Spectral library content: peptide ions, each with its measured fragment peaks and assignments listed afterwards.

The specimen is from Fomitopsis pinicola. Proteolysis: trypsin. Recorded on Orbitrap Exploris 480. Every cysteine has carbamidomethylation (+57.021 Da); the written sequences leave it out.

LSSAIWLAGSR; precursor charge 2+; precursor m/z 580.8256
120.081 22
129.103 29
136.076 22
143.120 11
147.113 14
149.045 16
157.133 21
159.092 31 imm(W)
167.055 12
173.129 32 a2
175.120 32 y1
185.128 24
185.166 21
199.107 11
201.124 23 b2
226.534 54
226.567 55
246.108 10 SSA internal
249.159 9
270.146 16 b3-H2O
319.174 9 y3
321.157 12
325.189 19
341.183 15 b4-H2O
355.073 14
357.067 20
358.073 21
359.196 11 b4
390.211 22 y4
451.266 12
476.005 13
503.293 47 y5
516.293 13
552.314 18
615.358 11
649.367 100
668.374 25
683.341 13
689.369 78 y6
766.421 14
781.463 18
796.423 10
802.451 33 y7
845.428 10
849.485 12
873.506 13 y8
895.509 14
954.538 11
960.514 42 y9
961.534 16
964.527 25
982.535 31
1047.559 24 y10
1067.633 16
Estimated confidence: high